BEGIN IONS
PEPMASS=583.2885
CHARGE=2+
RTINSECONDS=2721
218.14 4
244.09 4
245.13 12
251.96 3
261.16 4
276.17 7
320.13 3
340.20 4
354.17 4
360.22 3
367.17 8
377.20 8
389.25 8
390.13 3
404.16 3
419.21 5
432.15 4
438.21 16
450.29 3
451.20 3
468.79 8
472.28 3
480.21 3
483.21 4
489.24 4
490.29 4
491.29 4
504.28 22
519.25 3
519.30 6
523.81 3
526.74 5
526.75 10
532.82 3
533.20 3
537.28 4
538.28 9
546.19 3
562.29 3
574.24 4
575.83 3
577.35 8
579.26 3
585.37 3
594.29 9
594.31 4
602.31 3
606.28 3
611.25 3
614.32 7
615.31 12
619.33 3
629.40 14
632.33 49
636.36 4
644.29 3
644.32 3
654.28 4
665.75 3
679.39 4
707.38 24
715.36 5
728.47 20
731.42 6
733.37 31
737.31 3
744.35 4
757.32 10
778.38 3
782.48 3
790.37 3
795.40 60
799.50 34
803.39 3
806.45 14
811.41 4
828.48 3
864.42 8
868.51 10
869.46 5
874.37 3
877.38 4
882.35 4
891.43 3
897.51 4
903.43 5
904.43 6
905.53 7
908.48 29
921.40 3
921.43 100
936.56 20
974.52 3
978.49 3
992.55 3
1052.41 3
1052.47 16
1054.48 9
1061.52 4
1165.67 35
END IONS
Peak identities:
y3 +TEK 377.20
y4 +I 490.29
y5 +E 619.33
y6 +N 733.37
y7 +M 864.42
y8 +G 921.43
y9 +M 1052.47
y9(2+) 526.74
b2 +LM 245.13
y4-18 472.28
y5-17 602.31
y6-18 715.36
y8-18 903.43
int(GMNE) 432.15
Best hit: LMGMNEITEK
Confidence: almost certain, 99%
Formula: C48H84N12O17S2; Cleavages seen: 7 of 9; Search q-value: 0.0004; Protein: AP-3 complex subunit beta-2 (AP3B2, Q13367); Protein positions: 989-998; Measured neutral mass: 1164.562 Da

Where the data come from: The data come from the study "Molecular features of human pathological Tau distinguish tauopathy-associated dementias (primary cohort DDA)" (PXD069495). Sampled organism(s): Homo sapiens. Conditions of this sample: material: cerebral cortex; clinical group: chronic traumatic encephalopathy; extract: sarkosyl-insoluble fraction. Digested with trypsin. Source instrument: timsTOF Pro.